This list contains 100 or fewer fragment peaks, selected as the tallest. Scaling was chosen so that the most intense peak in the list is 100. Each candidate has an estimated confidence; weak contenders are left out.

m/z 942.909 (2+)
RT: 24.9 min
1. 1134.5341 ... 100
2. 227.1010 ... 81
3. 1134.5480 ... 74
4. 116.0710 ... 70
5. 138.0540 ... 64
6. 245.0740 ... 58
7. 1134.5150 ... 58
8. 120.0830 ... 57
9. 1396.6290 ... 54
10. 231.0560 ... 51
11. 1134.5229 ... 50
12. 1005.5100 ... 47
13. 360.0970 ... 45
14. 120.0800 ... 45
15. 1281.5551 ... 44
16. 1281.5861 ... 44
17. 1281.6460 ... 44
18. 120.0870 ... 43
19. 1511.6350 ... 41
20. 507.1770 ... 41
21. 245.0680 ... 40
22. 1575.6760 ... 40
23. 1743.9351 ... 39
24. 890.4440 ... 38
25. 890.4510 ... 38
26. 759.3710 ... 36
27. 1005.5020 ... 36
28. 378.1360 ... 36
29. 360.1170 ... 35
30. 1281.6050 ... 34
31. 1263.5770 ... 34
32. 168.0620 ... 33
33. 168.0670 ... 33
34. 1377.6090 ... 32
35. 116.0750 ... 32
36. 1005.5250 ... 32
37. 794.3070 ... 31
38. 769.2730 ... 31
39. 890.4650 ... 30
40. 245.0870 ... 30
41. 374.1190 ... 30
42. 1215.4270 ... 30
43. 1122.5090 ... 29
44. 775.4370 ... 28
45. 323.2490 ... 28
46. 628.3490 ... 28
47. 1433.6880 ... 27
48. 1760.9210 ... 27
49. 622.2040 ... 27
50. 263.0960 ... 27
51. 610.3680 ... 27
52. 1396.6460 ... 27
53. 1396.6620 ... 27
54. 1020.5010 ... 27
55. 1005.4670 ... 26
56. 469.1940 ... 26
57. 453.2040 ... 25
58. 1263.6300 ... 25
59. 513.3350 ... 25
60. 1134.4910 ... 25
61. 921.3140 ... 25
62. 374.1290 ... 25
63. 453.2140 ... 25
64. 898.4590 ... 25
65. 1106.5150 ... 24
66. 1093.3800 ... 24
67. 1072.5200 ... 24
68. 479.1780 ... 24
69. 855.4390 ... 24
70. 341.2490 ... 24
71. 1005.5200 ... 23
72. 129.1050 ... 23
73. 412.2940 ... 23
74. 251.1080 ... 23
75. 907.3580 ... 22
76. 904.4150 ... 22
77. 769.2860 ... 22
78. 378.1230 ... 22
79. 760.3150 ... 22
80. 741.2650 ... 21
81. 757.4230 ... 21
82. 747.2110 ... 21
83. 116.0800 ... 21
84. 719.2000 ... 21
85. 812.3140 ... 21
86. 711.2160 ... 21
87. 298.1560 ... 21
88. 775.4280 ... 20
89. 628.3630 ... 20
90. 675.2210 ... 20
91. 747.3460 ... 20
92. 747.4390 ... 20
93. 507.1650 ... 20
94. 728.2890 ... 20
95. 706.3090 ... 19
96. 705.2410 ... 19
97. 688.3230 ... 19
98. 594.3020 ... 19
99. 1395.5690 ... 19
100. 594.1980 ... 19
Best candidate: KVLATDFDDEFDDEEP
Confidence: 0.99
Mods: none
Molecular formula: C82H117N17O34
Bonds covered: 10 of 15
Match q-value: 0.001
From protein: Formin-binding protein 1 (FNBP1, Q96RU3)
Location: 533-548
Neutral mass: 1883.803 Da
Fragment annotation: b10 = 1134.5341, y2-H2O = 227.1010, y1 = 116.0710, b12 = 1396.6290, Imm-F = 120.0800, int(FDDE) = 507.1770, b9 = 1005.5020, b11 = 1281.6050, b11-H2O = 1263.5770, b8 = 890.4650, int(DEE) = 374.1190, b7 = 775.4370, b3-H2O = 323.2490, b5 = 513.3350, int(TDFD) = 479.1780, b4 = 412.2940, b7-H2O = 757.4230, b6 = 628.3630, a7 = 747.4390

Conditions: The biological source of the sample is Homo sapiens. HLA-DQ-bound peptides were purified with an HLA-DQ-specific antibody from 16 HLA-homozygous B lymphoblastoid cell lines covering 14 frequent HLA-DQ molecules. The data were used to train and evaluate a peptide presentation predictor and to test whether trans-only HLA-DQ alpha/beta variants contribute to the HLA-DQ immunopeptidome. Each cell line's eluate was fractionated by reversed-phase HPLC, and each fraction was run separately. Experimental condition: run type: fraction series; strain: IHW09084; material: HLA-homozygous B lymphoblastoid cells; medium: RPMI with 15% fetal bovine serum and sodium pyruvate; extract: HLA-DQ-bound peptides (SPVL3 antibody affinity eluate); fraction: RP-HPLC fraction 22. Digestion: none; peptides measured without protease treatment. MS/MS acquired on TripleTOF 5600.